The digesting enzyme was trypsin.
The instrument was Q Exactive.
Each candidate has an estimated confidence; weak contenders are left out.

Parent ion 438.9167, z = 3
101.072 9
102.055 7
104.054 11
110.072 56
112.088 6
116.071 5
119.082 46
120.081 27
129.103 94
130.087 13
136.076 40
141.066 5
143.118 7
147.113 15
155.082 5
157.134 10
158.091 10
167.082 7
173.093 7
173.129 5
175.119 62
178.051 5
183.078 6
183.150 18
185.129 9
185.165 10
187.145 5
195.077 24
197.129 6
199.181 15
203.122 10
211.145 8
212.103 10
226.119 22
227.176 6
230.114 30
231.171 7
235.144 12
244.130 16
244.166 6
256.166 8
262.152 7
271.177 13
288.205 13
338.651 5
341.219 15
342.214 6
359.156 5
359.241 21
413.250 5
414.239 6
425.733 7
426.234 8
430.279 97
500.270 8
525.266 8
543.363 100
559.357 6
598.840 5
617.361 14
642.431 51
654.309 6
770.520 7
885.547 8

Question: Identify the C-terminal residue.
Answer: It is arginine (R).

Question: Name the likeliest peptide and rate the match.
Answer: TQEADKVIAALR, probability 0.99

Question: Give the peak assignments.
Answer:
101.072  imm(Q)
102.055  imm(E)
112.088  imm(R-17)
157.134  IA-28 internal
158.091  y1-17
175.119  y1
185.129  IA internal
212.103  b2-18
230.114  b2
244.130  DK internal
256.166  IAA internal
271.177  y2-17
288.205  y2
342.214  y3-17
359.156  b3
359.241  y3
413.250  y4-17
414.239  ADKV internal
430.279  y4
543.363  y5
598.840  y11-17^2
642.431  y6
770.520  y7
885.547  y8

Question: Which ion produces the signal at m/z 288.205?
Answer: The ion y2 gives the peak at m/z 288.205; it corresponds to the last 2 residues (LR), charge 1+.

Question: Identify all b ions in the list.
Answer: b2 and b3.

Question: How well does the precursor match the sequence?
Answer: We calculate m/z 438.9174, so the error is -1.6 ppm.